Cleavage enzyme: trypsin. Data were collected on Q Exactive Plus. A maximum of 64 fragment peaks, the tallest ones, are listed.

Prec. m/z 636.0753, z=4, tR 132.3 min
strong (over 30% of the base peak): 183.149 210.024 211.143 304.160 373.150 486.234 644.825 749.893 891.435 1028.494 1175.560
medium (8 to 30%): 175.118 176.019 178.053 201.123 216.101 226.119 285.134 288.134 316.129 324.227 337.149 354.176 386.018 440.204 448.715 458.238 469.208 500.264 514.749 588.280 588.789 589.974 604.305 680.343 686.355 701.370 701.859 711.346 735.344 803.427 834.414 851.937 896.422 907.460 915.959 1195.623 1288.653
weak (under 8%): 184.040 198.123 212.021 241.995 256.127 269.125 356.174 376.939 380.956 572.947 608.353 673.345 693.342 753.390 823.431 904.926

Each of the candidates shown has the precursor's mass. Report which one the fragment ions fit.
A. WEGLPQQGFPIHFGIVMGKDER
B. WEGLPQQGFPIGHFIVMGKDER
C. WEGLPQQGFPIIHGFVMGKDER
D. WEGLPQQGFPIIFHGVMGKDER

Final answer: D, WEGLPQQGFPIIFHGVMGKDER. The b and y ions that match come to 18 for A, 18 for B, 20 for C and 23 for D.

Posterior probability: 0.99
Ion assignments: 175.118 is y1, 304.160 is y2, 604.305 is y5, 735.344 is y6, 834.414 is y7, 891.435 is y8, 1028.494 is y9, 514.749 is y9²⁺, 1175.560 is y10, 588.280 is y10²⁺, 1288.653 is y11, 644.825 is y11²⁺, 701.370 is y12²⁺, 749.893 is y13²⁺, 500.264 is y13³⁺, 823.431 is y14²⁺, 851.937 is y15²⁺, 915.959 is y16²⁺, 316.129 is b2, 373.150 is b3, 486.234 is b4, 711.346 is b6, 896.422 is b8, 907.460 is y16-NH3²⁺, 693.342 is b6-H2O, 288.134 is a2, 458.238 is a4, 183.149 is internal LP-CO, 198.123 is internal PQ-CO, 211.143 is internal LP, 226.119 is internal PQ, 285.134 is internal FH, 324.227 is internal PII, 354.176 is internal PQQ, 608.353 is internal PIIFH